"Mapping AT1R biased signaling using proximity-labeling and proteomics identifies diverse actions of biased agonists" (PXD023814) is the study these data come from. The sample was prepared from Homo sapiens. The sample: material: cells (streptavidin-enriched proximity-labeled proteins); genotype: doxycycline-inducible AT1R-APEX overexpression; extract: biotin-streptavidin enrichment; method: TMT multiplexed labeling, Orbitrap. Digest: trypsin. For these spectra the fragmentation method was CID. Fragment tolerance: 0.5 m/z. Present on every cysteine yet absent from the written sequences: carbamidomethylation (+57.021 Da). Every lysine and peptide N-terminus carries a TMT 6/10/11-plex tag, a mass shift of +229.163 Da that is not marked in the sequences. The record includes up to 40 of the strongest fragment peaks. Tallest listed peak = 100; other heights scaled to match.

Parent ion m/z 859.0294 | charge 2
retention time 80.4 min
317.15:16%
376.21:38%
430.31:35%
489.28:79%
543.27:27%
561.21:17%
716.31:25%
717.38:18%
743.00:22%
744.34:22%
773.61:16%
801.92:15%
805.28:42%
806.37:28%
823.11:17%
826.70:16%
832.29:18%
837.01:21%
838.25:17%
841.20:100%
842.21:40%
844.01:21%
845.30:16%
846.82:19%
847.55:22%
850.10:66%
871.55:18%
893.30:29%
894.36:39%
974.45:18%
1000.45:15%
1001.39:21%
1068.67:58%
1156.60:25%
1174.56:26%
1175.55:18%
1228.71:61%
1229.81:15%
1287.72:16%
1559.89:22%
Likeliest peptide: SLLSLQELDLK
Reliability: 99%
Mods: only the fixed ones
Molecular formula: C72[13C]8H139N15[15N]2O23
Theoretical neutral mass: 1716.0439 Da
Precursor error: +0.2 ppm
Backbone bonds with an ion: 8 of 10
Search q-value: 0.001
What each peak is:
317.15:16% b1
376.21:38% y1
430.31:35% b2
489.28:79% y2
543.27:27% b3
561.21:17% none
716.31:25% none
717.38:18% none
743.00:22% none
744.34:22% none
773.61:16% none
801.92:15% none
805.28:42% none
806.37:28% none
823.11:17% none
826.70:16% none
832.29:18% none
837.01:21% none
838.25:17% none
841.20:100% none
842.21:40% none
844.01:21% none
845.30:16% none
846.82:19% none
847.55:22% none
850.10:66% p-H2O^2+
871.55:18% b6
893.30:29% none
894.36:39% none
974.45:18% y6
1000.45:15% b7
1001.39:21% none
1068.67:58% none
1156.60:25% y8-H2O
1174.56:26% y8
1175.55:18% y8 iso1
1228.71:61% b9
1229.81:15% b9 iso1
1287.72:16% y9
1559.89:22% none